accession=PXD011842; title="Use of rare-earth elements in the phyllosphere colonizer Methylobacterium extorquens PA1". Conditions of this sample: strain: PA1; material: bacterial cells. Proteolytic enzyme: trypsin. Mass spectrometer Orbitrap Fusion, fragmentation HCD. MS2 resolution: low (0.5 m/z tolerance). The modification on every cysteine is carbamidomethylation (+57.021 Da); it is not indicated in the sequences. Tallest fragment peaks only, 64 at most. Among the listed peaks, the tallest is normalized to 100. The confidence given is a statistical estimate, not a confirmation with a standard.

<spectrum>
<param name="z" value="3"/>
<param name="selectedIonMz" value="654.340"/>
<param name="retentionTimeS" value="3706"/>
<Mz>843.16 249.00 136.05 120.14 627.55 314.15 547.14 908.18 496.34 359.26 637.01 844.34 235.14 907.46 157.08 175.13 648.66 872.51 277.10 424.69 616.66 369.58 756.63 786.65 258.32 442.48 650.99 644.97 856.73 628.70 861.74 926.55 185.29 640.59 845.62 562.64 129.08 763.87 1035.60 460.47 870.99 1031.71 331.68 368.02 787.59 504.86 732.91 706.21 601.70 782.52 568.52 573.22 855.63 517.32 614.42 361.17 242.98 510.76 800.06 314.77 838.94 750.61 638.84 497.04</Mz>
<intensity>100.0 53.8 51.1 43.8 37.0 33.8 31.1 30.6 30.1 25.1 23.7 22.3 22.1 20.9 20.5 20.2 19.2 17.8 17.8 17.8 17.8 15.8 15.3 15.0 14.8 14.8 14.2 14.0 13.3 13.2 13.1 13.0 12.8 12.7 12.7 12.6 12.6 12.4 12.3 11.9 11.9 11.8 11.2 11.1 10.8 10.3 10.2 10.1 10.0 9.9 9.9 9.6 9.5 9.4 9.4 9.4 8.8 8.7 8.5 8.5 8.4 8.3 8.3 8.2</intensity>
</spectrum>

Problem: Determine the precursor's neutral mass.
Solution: In daltons, 1959.998, from (m/z − 1.00728) × 3.

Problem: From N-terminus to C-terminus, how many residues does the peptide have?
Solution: Number of residues: 17.

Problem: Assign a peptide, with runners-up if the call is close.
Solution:
#1 FEAARPSLYGLEMHLAR [99%]

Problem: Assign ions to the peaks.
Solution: imm F at 120.14; imm Y at 136.05; y1 at 175.13; y4++ or a2 at 249.00; b2 at 277.10; y5++ at 314.15; y3 at 359.26; y4 at 496.34; b10++ at 547.14; y5 at 627.55; y5 iso1 at 628.70; precursor-H2O+++ at 648.66; y15++ at 843.16; b8 at 872.51; y16++ at 907.46; y8 at 926.55; b9 at 1035.60

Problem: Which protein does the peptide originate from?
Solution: non-specific serine/threonine protein kinase (TK0001_1349, A0A2N9AKQ6), residues 354 to 370 (other genes whose proteins hold it: 1).

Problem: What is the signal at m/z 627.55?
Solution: The ion at m/z 627.55 is y5, corresponding to the last 5 residues (MHLAR), charge 1+.

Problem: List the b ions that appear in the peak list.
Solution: b2, b8, b9 and b10.

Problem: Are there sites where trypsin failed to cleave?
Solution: None were missed.